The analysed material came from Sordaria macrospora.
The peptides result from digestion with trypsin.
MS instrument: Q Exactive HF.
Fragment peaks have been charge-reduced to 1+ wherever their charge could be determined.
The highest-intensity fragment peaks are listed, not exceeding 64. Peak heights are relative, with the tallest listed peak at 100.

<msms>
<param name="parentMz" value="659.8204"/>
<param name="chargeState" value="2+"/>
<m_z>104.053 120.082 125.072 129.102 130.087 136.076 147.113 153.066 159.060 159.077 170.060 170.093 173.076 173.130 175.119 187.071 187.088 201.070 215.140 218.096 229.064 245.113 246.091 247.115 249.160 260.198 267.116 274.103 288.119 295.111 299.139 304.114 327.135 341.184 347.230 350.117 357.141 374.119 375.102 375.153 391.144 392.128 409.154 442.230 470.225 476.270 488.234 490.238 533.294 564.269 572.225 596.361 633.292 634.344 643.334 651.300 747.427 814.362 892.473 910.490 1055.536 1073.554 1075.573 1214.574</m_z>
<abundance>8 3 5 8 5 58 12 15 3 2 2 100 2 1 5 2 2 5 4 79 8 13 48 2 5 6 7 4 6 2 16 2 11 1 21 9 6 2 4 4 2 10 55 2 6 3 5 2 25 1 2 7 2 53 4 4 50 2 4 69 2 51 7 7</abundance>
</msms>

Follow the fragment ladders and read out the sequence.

The precursor at m/z 659.8204, charge 2+, has a neutral mass of 1317.626 Da.

With water plus a proton (19.018) as the starting point, the y ladder from the C-terminus reads:
y1 147.113: +128.095 = K
y2 260.198: +113.085 = L/I
y3 347.230: +87.032 = S
y4 476.270: +129.040 = E
y5 533.294: +57.024 = G
y6 634.344: +101.050 = T
y7 747.427: +113.083 = L/I
y8 910.490: +163.063 = Y
y9 1073.554: +163.064 = Y
Difference between MH+ and the last y ion: 245.08 = a gap (could be M + N, in either order)

For the b series, read from the N-terminus and start from a proton (1.007):
b2 246.091: +245.084 = a gap (could be M + N, in either order)
b3 409.154: +163.063 = Y
b4 572.225: +163.071 = Y

That gives (245.084 Da)YYLTGESLK; these steps do not settle the rest. Read L as L or I.

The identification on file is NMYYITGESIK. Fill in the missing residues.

NM accounts for the 245.084 gap (calc. 245.083).
Its calculated mass is 1317.627 Da, and the precursor gives 1317.626.

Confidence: 0.99
Peaks accounted for:
ion	m/z
immonium M	104.053
y(1)-H2O	129.102
y(1)-NH3	130.087
immonium Y	136.076
y(1)	147.113
int. TG	159.077
int. GE	187.071
int. IT	215.140
a(2)	218.096
b(2)-NH3	229.064
b(2)	246.091
y(2)	260.198
int. MY-CO	267.116
int. GES	274.103
int. TGE	288.119
int. MY	295.111
int. YY-CO	299.139
int. YY	327.135
y(3)	347.230
int. TGES	375.153
b(3)-H2O	391.144
b(3)-NH3	392.128
b(3)	409.154
y(4)	476.270
y(5)	533.294
b(4)	572.225
y(6)	634.344
y(7)	747.427
y(8)-H2O	892.473
y(8)	910.490
y(9)-H2O	1055.536
y(9)	1073.554